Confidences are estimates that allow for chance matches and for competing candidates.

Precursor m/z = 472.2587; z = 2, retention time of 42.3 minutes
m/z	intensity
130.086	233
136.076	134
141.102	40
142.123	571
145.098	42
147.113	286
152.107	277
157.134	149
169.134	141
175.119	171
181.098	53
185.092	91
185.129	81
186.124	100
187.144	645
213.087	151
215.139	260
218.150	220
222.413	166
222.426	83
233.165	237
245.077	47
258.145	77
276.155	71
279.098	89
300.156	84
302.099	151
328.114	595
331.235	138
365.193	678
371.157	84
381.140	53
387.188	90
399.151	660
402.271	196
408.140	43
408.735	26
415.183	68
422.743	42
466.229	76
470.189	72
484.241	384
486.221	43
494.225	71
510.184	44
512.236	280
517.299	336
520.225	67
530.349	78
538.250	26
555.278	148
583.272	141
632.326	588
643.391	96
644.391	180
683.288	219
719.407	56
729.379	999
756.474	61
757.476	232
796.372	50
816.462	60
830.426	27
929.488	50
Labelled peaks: 130.09 (y1-NH3+); 147.11 (y1+); 187.14 (a2+); 215.14 (b2+); 218.15 (y2+); 300.16 (internal DAL); 302.10 (internal DDA); 328.11 (internal PDD); 331.24 (y3+); 365.19 (y7++); 399.15 (internal PDDA); 402.27 (y4+); 415.18 (internal DDAL); 512.24 (internal PDDAL); 517.30 (y5+); 583.27 (internal PDDALA); 632.33 (y6+); 729.38 (y7+); 830.43 (y8+)
Candidate peptides:
#1 LTPDDALAK (prob. 0.99)
PTMs: none | Elemental formula: C41H70N10O15 | Theoretical neutral mass: 942.5022 Da | Error: +0.7 ppm | Intensity explained: 56% | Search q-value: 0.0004 | Protein match: Cyclic phosphodiesterase (KK1_040688, A0A151R6H7) | Position in protein: 49-57 | Precursor neutral mass: 942.503 Da

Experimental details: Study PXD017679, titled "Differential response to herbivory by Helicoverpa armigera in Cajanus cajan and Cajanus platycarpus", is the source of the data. Sample from Cajanus cajan. Sample conditions: material: leaf. enzyme=trypsin. The data come from Q Exactive HF.